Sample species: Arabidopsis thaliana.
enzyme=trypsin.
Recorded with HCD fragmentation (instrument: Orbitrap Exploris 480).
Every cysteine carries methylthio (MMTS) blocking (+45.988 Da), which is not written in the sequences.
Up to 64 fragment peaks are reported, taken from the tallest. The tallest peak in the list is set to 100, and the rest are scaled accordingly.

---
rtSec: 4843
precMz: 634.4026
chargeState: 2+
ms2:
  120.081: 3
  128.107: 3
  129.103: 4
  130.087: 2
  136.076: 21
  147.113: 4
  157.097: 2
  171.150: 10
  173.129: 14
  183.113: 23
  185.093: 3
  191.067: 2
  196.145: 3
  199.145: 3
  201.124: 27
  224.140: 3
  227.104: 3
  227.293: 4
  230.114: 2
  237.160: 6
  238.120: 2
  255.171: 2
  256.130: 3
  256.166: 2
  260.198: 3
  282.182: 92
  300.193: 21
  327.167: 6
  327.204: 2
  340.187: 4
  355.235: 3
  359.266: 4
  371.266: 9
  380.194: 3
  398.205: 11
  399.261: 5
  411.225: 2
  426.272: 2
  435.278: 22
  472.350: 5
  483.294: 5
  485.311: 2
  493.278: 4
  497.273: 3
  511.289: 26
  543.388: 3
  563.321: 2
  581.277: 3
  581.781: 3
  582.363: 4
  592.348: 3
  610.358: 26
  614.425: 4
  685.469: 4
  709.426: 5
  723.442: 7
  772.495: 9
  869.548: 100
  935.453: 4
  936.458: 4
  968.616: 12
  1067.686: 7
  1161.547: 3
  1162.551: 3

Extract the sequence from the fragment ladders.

Converting the precursor at m/z 634.4026 (2+) to neutral mass gives 1266.791 Da.

The y ladder begins at 19.018 (water plus a proton) and is read from the C-terminus:
y1 147.113: +128.095 = K
y2 260.198: +113.085 = L/I
y3 359.266: +99.068 = V
y4 472.350: +113.084 = L/I
y5 543.388: +71.038 = A
y6 614.425: +71.037 = A
y8 772.495: +158.070 = a gap consistent with A + S, or G + T
y9 869.548: +97.053 = P
y10 968.616: +99.068 = V
y11 1067.686: +99.070 = V
Gap from the last y ion to MH+: 200.11 = a gap consistent with L/I + S, or T + V

b-ion series, N-terminus onward, starting at 1.007 (a proton):
b2 201.124: +200.117 = a gap consistent with L/I + S, or T + V
b3 300.193: +99.069 = V
b4 399.261: +99.068 = V

These steps get as far as [200.117 Da]VVP[158.070 Da]AALVLK, leaving the gaps open. Mass does not tell L from I, so L stands for either.

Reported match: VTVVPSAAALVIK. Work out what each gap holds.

Gap 200.117 -> VT (200.116)
Gap 158.070 -> SA (158.069)
The peptide's calculated mass is 1266.791 Da.

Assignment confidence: confident, 99%
What each peak is: 129.10 y1-H2O, 130.09 y1-NH3, 147.11 y1, 157.10 int(PS-CO), 171.15 int(VV-CO), 173.13 a2, 183.11 b2-H2O, 185.09 int(PS), 199.15 int(VV), 201.12 b2, 230.11 int(SAA), 238.12 int(PSA-H2O), 256.13 int(PSA), 256.17 int(AAL), 260.20 y2, 282.18 b3-H2O, 300.19 b3, 327.17 int(PSAA), 327.20 int(AAAL), 355.24 int(AALV), 359.27 y3, 371.27 a4, 398.21 int(PSAAA), 399.26 b4, 426.27 y9-H2O++, 435.28 y9++, 472.35 y4, 511.29 int(PSAAAL), 543.39 y5, 614.43 y6, 772.50 y8, 869.55 y9, 968.62 y10, 1067.69 y11